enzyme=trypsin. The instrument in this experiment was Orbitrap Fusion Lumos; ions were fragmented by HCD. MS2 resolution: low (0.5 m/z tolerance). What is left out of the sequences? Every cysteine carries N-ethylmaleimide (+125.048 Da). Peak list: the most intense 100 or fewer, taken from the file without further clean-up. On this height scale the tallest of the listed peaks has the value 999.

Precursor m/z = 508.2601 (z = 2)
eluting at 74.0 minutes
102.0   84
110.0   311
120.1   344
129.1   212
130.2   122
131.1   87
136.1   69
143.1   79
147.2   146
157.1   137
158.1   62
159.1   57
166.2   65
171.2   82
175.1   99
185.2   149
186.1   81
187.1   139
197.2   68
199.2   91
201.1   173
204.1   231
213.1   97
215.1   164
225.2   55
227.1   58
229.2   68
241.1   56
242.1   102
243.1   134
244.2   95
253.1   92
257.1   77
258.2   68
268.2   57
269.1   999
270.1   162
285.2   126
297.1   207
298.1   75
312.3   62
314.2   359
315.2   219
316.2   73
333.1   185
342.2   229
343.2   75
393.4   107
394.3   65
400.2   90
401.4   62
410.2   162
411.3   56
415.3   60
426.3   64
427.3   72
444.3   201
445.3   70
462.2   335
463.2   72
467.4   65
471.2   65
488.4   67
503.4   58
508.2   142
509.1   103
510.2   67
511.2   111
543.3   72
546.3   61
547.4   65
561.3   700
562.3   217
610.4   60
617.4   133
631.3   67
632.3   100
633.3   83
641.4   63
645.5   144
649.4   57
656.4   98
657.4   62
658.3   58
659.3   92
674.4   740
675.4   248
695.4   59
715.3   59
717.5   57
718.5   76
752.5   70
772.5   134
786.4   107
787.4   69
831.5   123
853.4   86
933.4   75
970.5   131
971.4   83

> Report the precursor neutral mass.
1014.506 Da [(m/z − 1.00728) × 2].

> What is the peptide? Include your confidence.
CIIVEEGK (prob. 0.99)

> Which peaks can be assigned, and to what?
y6+ 674.4, y5+ 561.3, a2+ 314.2, y4+ 462.2, y6+ 13C 675.4, y2+ 204.1, b2+ 342.2, y5+ 13C 562.3, y1-H2O+ 129.1, y3+ 333.1, a1+ 201.1, y1+ 147.2, y2-NH3+ 187.1, y6-H2O+ 656.4, a3+ 427.3, y4+ 13C 463.2, y5-H2O+ 543.3

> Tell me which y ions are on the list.
y1, y2, y3, y4, y5 and y6.

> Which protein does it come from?
Destrin (DSTN, P60981, Homo sapiens), residues 46 to 53.

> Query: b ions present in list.
b2.

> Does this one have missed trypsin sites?
Zero.